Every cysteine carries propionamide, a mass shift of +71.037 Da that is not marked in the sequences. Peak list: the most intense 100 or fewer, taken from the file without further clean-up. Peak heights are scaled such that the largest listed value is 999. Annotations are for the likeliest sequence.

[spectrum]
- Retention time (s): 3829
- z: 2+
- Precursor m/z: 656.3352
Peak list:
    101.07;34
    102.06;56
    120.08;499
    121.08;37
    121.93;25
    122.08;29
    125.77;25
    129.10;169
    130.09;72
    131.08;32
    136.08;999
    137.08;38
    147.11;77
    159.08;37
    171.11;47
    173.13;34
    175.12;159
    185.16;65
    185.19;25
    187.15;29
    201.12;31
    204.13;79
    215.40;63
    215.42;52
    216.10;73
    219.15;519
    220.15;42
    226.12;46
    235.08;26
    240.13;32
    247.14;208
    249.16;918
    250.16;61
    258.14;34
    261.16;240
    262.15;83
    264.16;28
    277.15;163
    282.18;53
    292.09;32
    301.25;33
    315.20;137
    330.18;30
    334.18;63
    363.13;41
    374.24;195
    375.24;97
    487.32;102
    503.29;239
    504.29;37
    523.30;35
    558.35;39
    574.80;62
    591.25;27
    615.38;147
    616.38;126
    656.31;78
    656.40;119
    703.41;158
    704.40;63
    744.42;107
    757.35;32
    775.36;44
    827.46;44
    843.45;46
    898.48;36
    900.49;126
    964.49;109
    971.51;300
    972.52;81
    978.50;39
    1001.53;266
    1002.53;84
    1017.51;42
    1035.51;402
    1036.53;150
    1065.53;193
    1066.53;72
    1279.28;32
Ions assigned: imm. Y at 136.08, a2 at 249.16, y11 at 1035.51, y11-CH4SO at 971.51, y3 at 261.16, y4 at 374.24, y1-H2O at 129.10, b2 at 277.15, y11 isotope at 1036.53, y7 at 615.38, y8 at 744.42, y5 at 487.32, y11-CH4SO isotope at 972.52, y2 at 204.13, y1 at 147.11, y1-NH3 at 130.09, b3 at 334.18, y12++ at 574.80, a2 isotope at 250.16, imm. E at 102.06, internal LG at 171.11, y9-CH4SO at 827.46, y11-H2O at 1017.51, y10 at 978.50, imm. Y isotope at 137.08, internal LGS at 258.14, internal GSM[Oxidation] at 292.09, internal LGS-H2O at 240.13, internal SM[Oxidation] at 235.08
Top candidate: YLGSM[Oxidation]EGAILGGK
Posterior probability: 0.99
Calculated monoisotopic mass: 1310.6540 Da
Error: +1.4 ppm
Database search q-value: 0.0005
From protein: 15-cis-phytoene desaturase, chloroplastic/chromoplastic (PANT1444_LOCUS20777, A0A7S0NFU5)
Position in protein: 392-404

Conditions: Sample details: method: Q Exactive HF. Protease: trypsin. These are HCD spectra.